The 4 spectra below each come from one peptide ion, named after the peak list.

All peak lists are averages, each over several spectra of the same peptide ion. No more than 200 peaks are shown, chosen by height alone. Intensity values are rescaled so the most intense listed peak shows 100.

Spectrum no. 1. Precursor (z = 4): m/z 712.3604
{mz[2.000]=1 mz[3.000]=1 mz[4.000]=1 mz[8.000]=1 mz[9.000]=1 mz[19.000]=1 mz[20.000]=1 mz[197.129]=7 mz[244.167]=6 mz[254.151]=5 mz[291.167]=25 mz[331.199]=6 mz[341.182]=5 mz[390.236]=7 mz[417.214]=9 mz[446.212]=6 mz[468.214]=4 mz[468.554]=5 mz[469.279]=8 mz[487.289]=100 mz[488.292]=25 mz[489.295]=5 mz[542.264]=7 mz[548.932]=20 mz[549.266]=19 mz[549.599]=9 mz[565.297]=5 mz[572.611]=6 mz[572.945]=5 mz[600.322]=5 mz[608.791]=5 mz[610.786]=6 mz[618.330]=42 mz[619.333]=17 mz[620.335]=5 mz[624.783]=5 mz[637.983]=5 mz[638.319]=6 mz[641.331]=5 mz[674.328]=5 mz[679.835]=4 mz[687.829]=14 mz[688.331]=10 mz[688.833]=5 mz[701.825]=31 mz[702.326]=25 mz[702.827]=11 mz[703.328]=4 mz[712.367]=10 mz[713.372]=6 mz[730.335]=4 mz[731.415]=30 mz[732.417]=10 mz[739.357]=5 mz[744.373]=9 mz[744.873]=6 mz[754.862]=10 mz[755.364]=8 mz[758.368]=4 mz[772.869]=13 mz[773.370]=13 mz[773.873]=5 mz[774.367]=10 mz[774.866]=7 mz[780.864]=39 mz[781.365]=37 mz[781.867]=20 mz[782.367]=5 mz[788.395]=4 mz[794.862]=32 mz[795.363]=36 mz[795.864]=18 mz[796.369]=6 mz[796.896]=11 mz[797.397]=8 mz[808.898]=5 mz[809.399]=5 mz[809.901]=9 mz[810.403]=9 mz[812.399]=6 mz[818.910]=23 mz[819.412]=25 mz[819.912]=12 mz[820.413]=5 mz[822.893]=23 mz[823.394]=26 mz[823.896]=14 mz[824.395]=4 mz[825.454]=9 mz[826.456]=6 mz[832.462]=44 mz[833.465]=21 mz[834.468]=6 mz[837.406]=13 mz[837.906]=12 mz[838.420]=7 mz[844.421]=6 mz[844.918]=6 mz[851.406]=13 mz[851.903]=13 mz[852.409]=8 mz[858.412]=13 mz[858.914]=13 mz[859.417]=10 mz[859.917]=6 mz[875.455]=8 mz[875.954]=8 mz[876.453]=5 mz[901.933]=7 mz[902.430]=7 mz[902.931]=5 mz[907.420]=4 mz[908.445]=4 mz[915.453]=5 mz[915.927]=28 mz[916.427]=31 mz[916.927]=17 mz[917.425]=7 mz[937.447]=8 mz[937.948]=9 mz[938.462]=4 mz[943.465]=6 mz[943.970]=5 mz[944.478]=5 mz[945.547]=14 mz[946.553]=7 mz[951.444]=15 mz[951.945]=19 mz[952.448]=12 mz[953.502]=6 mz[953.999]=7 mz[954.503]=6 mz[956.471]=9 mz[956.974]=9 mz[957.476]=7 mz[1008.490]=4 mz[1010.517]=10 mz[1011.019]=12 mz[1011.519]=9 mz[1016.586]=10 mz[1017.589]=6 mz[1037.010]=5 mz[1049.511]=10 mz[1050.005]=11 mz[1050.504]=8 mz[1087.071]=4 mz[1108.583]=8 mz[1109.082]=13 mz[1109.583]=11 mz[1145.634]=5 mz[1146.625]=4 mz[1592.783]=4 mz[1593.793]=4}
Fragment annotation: y3 = 291.167, y4 = 390.236, y5 = 487.289, y6 = 618.330, y7 = 731.415, y8 = 832.462, y9 = 945.547, y10 = 1016.586, y15 2+ = 818.910, y16 2+ = 875.455, y18 2+ = 953.502, y19 2+ = 1010.517, y21 2+ = 1108.583, y5-H2O = 469.279, y6-H2O = 600.322, prec 4+ = 712.367, internal PVG = 254.151, internal PVGS = 341.182, internal PAEFP = 542.264, internal PAEFPV = 641.331, y5 iso1 = 488.292, y5 iso2 = 489.295, y6 iso1 = 619.333, y6 iso2 = 620.335, y7 iso1 = 732.417, y15 2+ iso1 = 819.412, y15 2+ iso2 = 819.912, y15 2+ iso3 = 820.413, y8 iso1 = 833.465, y8 iso2 = 834.468, y16 2+ iso1 = 875.954, y16 2+ iso2 = 876.453, y9 iso1 = 946.553, y18 2+ iso1 = 953.999, y18 2+ iso2 = 954.503, y19 2+ iso1 = 1011.019, y19 2+ iso2 = 1011.519, y10 iso1 = 1017.589, y21 2+ iso1 = 1109.082, y21 2+ iso2 = 1109.583
ID: GEPAEFPVNGVIPGWIEALTLMPVGSK and a potassium ion in place of a proton (+37.956 Da), position not fixed by the fragments - very high

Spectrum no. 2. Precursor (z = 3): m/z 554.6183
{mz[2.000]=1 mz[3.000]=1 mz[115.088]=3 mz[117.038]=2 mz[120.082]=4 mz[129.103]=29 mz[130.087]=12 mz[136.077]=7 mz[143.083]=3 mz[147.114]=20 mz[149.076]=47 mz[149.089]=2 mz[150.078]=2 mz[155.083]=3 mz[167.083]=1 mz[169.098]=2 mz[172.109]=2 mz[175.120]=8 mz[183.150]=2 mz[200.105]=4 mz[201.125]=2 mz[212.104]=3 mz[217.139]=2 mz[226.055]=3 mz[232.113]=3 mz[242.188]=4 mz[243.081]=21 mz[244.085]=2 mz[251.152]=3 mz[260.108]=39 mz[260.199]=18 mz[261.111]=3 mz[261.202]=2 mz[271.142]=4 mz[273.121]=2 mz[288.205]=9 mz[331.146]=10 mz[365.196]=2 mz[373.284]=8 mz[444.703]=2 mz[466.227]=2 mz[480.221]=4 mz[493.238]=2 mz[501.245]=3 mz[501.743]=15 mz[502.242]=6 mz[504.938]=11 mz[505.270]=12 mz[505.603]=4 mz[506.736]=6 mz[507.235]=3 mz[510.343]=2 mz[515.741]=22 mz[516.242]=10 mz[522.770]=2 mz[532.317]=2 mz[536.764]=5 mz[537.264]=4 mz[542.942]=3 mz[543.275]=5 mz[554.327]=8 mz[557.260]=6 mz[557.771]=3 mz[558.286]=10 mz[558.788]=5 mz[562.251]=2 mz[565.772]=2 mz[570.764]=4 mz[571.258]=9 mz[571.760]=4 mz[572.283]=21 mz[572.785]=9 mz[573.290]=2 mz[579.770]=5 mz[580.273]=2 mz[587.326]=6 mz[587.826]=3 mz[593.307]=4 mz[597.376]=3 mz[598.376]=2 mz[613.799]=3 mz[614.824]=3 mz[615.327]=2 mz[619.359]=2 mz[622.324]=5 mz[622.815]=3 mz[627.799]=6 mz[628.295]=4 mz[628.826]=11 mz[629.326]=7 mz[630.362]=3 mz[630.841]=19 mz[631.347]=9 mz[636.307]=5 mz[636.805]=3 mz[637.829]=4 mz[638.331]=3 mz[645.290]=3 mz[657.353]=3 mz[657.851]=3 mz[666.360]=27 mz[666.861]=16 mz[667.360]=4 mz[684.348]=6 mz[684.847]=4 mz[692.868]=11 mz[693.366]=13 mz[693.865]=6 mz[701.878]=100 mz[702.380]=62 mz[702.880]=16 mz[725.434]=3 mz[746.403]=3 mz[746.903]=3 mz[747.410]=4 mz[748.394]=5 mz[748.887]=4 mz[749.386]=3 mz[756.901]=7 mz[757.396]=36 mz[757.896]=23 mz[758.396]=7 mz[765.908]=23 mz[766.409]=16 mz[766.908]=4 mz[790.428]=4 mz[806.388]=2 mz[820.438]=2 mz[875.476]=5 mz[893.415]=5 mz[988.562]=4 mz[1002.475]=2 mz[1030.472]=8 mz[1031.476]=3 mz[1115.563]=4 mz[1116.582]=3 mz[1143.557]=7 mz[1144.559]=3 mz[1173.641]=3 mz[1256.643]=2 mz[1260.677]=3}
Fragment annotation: y1 = 169.098, y5 = 619.359, y7 = 875.476, y8 = 988.562, y10 = 1173.641, y10 2+ = 587.326, y11 = 1260.677, y11 2+ = 630.841, y12 2+ = 666.360, y13 2+ = 701.878, y14 2+ = 765.908, b2 = 260.108, b3 = 331.146, y11-NH3 2+ = 622.324, y12-H2O 2+ = 657.353, y12-NH3 2+ = 657.851, y13-H2O 2+ = 692.868, y13-NH3 2+ = 693.366, y14-H2O 2+ = 756.901, y14-NH3 2+ = 757.396, b2-NH3 = 243.081, a2 = 232.113, internal AA-CO = 115.088, internal AA = 143.083, internal QA-CO = 172.109, internal QA = 200.105, internal HL = 251.152, internal QAA = 271.142, internal SGQ = 273.121, b2-NH3 iso1 = 244.085, b2 iso1 = 261.111, y10 2+ iso1 = 587.826, y11-NH3 2+ iso1 = 622.815, y11 2+ iso1 = 631.347, y12 2+ iso1 = 666.861, y12 2+ iso2 = 667.360, y13-NH3 2+ iso1 = 693.865, y13 2+ iso1 = 702.380, y13 2+ iso2 = 702.880, y14-NH3 2+ iso1 = 757.896, y14-NH3 2+ iso2 = 758.396, y14 2+ iso1 = 766.409, y14 2+ iso2 = 766.908
ID: MQAASGQLQQSHLLK plus a sodium ion in place of a proton (+21.982 Da), site not determined - very high

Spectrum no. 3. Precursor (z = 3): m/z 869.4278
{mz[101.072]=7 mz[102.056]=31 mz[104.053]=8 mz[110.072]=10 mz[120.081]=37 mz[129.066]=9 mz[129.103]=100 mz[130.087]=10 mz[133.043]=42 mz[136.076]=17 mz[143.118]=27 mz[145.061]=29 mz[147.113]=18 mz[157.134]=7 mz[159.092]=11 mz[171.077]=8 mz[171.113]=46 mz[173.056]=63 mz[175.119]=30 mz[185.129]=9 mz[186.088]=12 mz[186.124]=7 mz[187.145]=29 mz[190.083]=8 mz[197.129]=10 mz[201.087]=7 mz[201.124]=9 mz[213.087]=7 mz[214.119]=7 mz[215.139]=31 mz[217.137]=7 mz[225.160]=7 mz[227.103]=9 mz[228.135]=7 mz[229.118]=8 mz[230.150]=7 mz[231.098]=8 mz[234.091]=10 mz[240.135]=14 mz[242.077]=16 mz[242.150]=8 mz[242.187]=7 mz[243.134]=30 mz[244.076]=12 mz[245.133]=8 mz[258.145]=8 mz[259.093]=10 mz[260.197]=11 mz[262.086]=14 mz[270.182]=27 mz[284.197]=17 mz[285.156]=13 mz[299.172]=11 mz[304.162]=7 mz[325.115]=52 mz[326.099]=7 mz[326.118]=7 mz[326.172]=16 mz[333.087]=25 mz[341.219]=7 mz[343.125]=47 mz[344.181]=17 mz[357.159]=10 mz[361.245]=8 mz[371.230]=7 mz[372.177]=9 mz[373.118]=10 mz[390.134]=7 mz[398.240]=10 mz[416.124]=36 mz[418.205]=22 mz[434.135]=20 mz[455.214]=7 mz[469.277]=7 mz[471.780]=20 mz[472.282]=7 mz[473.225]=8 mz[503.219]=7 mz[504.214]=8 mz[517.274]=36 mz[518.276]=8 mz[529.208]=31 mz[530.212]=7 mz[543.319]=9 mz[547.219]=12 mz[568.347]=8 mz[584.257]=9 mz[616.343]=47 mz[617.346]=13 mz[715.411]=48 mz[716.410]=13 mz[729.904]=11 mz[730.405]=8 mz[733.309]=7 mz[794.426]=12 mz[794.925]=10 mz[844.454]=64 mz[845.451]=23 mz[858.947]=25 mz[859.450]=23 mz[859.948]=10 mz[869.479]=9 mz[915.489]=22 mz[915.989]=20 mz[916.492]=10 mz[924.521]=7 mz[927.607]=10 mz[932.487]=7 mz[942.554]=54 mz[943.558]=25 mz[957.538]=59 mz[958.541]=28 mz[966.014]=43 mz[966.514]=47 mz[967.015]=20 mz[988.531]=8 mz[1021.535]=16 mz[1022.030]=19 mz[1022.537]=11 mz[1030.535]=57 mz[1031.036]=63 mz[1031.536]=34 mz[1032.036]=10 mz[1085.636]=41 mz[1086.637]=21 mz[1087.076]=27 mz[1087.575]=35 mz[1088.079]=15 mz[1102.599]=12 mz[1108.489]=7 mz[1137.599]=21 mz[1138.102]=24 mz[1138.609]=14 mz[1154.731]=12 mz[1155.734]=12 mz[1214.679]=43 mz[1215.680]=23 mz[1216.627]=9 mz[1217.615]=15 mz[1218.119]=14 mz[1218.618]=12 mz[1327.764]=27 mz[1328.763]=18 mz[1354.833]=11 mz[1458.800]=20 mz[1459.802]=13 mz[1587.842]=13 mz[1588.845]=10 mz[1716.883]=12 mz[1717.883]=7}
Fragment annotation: y1 = 175.119, y2 = 304.162, y3 = 418.205, y4 = 517.274, y5 = 616.343, y6 = 715.411, y7 = 844.454, y8 = 957.538, y9 = 1085.636, y9 2+ = 543.319, y10 = 1214.679, y11 = 1327.764, y12 = 1458.800, y12 2+ = 729.904, y13 = 1587.842, y13 2+ = 794.426, y14 = 1716.883, y14 2+ = 858.947, y15 2+ = 915.489, y16 2+ = 966.014, y17 2+ = 1030.535, y18 2+ = 1087.076, y19 2+ = 1137.599, y20 2+ = 1217.615, b1 = 173.056, b2 = 333.087, b3 = 434.135, b4 = 547.219, y17-H2O 2+ = 1021.535, b3-H2O = 416.124, b4-H2O = 529.208, a1 = 145.061, internal VN-CO = 186.124, internal TL-CO = 187.145, internal TL-H2O = 197.129, internal EV-CO = 201.124, internal ET-H2O = 213.087, internal VN = 214.119, internal TL = 215.139, internal ML-CO = 217.137, internal EV = 229.118, internal EK-CO = 230.150, internal ET = 231.098, internal C[+57.0215]T-CO = 234.091, internal EK-H2O = 240.135, internal KL = 242.187, internal LE = 243.134, internal C[+57.0215]T-H2O = 244.076, internal ML = 245.133, internal EK = 258.145, internal EE = 259.093, internal C[+57.0215]T = 262.086, internal TLE-H2O = 326.172, internal TLE = 344.181, internal LEK = 371.230, internal LEE = 372.177, internal EEM = 390.134, internal ETLE = 473.225, internal LEEM = 503.219, internal C[+57.0215]TLE = 504.214, imm(E) = 102.056, imm(M) = 104.053, imm(C(cam)) = 133.043, y4 iso1 = 518.276, b4-H2O iso1 = 530.212, y5 iso1 = 617.346, y6 iso1 = 716.410, y12 2+ iso1 = 730.405, y13 2+ iso1 = 794.925, y7 iso1 = 845.451, y14 2+ iso1 = 859.450, y14 2+ iso2 = 859.948, y15 2+ iso1 = 915.989, y15 2+ iso2 = 916.492, y8 iso1 = 958.541, y16 2+ iso1 = 966.514, y16 2+ iso2 = 967.015, y17-H2O 2+ iso1 = 1022.030, y17-H2O 2+ iso2 = 1022.537, y17 2+ iso1 = 1031.036, y17 2+ iso2 = 1031.536, y17 2+ iso3 = 1032.036, y9 iso1 = 1086.637, y18 2+ iso1 = 1087.575, y18 2+ iso2 = 1088.079, y19 2+ iso1 = 1138.102, y19 2+ iso2 = 1138.609, y10 iso1 = 1215.680, y20 2+ iso1 = 1218.119, y20 2+ iso2 = 1218.618, y11 iso1 = 1328.763, y12 iso1 = 1459.802, y13 iso1 = 1588.845, y14 iso1 = 1717.883
ID: [+43.0058]-EC[+57.0215]TLETLEEMLEKLEVVVNER - very high
Modified residues: carbamylation on the N-terminus and carbamidomethylation on C2
Molecular formula: C109H184N28O41S2
Calculated monoisotopic mass: 2605.2615 Da
Cleavages seen: 20 of 20
Order not fixed by the main ion series: none

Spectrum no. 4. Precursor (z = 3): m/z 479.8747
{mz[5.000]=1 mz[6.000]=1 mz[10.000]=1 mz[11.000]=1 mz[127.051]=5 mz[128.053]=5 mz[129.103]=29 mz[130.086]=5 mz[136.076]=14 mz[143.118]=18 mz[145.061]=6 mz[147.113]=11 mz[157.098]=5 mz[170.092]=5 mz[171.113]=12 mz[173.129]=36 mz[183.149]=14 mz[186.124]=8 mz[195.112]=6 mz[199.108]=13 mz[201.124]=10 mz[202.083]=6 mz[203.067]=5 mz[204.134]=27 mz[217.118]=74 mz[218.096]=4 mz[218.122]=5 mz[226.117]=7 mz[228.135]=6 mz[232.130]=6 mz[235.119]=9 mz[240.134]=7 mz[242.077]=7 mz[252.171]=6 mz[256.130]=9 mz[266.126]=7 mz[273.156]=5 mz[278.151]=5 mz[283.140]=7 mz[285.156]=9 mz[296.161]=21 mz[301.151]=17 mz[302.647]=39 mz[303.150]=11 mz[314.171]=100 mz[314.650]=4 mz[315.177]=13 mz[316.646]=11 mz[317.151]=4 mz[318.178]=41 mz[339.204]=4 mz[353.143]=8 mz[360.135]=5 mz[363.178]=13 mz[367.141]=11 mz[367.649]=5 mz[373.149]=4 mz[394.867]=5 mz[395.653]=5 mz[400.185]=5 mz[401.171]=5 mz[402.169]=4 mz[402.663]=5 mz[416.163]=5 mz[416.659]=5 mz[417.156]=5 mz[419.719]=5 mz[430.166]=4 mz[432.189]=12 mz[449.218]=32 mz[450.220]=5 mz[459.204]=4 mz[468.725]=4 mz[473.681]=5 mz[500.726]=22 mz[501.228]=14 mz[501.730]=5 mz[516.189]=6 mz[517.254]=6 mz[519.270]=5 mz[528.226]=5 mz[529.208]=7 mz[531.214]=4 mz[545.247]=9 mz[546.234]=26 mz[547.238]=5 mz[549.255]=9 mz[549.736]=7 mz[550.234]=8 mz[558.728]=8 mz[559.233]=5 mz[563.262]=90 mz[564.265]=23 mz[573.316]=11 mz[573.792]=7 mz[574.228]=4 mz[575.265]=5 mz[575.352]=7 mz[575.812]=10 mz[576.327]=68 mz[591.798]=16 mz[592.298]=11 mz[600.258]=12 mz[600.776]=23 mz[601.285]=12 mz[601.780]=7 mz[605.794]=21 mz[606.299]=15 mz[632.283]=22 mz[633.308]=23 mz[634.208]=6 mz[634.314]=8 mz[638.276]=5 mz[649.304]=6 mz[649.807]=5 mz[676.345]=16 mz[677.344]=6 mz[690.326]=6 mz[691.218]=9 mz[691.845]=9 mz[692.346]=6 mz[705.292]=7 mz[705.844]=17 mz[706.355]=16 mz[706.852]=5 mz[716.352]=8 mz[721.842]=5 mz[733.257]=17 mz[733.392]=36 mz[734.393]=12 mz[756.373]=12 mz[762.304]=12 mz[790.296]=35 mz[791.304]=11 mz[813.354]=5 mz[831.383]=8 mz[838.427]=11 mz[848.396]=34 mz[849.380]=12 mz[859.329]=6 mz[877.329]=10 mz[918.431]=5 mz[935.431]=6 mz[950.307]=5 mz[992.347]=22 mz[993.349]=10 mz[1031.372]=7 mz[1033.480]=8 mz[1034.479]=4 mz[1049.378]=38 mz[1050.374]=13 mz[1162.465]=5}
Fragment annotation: y1 = 147.113, y2 = 204.134, y3 = 318.178, y4 = 449.218, y5 = 563.262, y6 = 676.345, y8 = 848.396, y9 = 935.431, y1-H2O = 129.103, y1-NH3 = 130.086, y2-H2O = 186.124, y3-NH3 = 301.151, y4-NH3 = 432.189, y5-NH3 = 546.234, internal GLN = 285.156, internal NMN = 360.135, internal DGLN = 400.185, internal NMNG = 417.156, y4 iso1 = 450.220, y5-NH3 iso1 = 547.238, y5 iso1 = 564.265, y6 iso1 = 677.344
ID: EGVC[+57.0215]GSDGLNMNGK - very high
Modified residues: carbamidomethylation on C4
Molecular formula: C55H92N18O23S2
Calculated monoisotopic mass: 1436.6024 Da
Cleavages seen: 8 of 13
Order not fixed by the main ion series: E1-G5, D7-G8

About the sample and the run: The sample was prepared from Escherichia coli. Peptide fragmentation: HCD.